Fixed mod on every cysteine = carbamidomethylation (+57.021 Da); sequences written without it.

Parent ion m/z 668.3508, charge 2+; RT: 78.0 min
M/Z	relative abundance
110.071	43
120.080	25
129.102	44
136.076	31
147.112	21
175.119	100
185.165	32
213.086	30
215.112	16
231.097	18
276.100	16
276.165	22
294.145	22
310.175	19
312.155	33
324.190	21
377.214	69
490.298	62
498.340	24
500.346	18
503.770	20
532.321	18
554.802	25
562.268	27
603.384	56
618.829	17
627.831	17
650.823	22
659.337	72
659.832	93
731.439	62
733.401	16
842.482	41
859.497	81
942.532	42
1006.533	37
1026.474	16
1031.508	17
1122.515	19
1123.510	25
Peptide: ETVM(ox)QQLLTTR (confidence 99%)
Modified residues: oxidation on M4
Molecular formula: C55H98N16O20S
Calculated mass: 1334.6864 Da
Error: +0.5 ppm
Bond coverage: 9 of 10
Protein's organism: Mus musculus
Neutral mass: 1334.687 Da
Labelled peaks:
ion	m/z
y1	175.119
p-17^2	659.832
y7	859.497
p-18^2	659.337
y3	377.214
y4	490.298
y6	731.439
y5	603.384
y8-64	942.532
y8	1006.533
b3-18	312.155
b2-18	213.086
y2	276.165
y8^2	503.770
b2	231.097
int M(ox)Q	276.100

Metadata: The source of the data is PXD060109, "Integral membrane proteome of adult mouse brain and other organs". Biological source: Mus musculus. Conditions of this sample: genotype: wild type; material: spleen; extract: integral membrane fraction (carbonate-extracted); time: adult. Peptides were produced with trypsin as the protease.